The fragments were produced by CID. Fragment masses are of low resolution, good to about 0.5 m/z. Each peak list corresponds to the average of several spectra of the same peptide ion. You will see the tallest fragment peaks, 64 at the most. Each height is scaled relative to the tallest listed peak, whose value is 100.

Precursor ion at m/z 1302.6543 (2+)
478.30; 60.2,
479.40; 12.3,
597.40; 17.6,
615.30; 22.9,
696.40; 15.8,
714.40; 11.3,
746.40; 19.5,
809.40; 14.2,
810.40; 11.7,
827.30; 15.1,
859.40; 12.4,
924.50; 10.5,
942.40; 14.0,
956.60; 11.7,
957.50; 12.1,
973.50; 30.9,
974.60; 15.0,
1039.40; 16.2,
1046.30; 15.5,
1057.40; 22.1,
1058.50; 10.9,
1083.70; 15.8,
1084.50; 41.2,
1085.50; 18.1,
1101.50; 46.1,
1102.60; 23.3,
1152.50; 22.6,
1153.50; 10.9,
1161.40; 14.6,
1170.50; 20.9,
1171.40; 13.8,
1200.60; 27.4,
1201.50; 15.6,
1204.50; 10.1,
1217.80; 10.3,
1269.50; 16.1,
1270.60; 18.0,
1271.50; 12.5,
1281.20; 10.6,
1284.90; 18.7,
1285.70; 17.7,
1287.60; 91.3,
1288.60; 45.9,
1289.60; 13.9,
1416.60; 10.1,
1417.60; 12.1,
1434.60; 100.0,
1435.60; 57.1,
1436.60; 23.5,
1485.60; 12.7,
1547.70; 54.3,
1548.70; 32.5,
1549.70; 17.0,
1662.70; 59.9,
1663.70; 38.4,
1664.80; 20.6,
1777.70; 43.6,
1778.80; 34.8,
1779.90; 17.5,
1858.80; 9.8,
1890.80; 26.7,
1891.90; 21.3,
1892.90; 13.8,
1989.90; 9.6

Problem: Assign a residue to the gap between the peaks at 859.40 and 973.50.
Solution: The two peaks differ by 114.10; this matches asparagine (N), residue mass 114.04.

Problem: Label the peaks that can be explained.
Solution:
478.30 y4
615.30 y5 +H
746.40 y6 +M
859.40 y7 +L
973.50 y8 +N
1101.50 y9 +Q
1200.60 y10 +V
1287.60 y11 +S
1434.60 y12 +F
1547.70 y13 +I
1662.70 y14 +D
1777.70 y15 +D
1890.80 y16 +L
1217.80 y21++
714.40 b7
827.30 b8 +L
942.40 b9 +D
1057.40 b10 +D
1170.50 b11 +I
1858.80 b17
1989.90 b18 +M
1084.50 y9-NH3
1269.50 y11-H2O
1270.60 y11-NH3
1416.60 y12-H2O
1417.60 y12-NH3
696.40 b7-H2O
809.40 b8-H2O
924.50 b9-H2O
1039.40 b10-H2O
1152.50 b11-H2O
1485.60 b14-H2O
479.40 y4 isotope
974.60 y8 isotope
1058.50 b10 isotope
1085.50 y9-NH3 isotope
1102.60 y9 isotope
1153.50 b11-H2O isotope
1171.40 b11 isotope
1201.50 y10 isotope
1271.50 y11-NH3 isotope
1288.60 y11 isotope
1435.60 y12 isotope
1548.70 y13 isotope
1663.70 y14 isotope
1778.80 y15 isotope
1891.90 y16 isotope

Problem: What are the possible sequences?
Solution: GLLTEAELDDIFSVQNLMHPAYK
Match probability: 0.99
Runners-up: -

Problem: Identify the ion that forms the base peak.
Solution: m/z 1434.60 is y12: the last 12 residues (FSVQNLMHPAYK), charge 1+.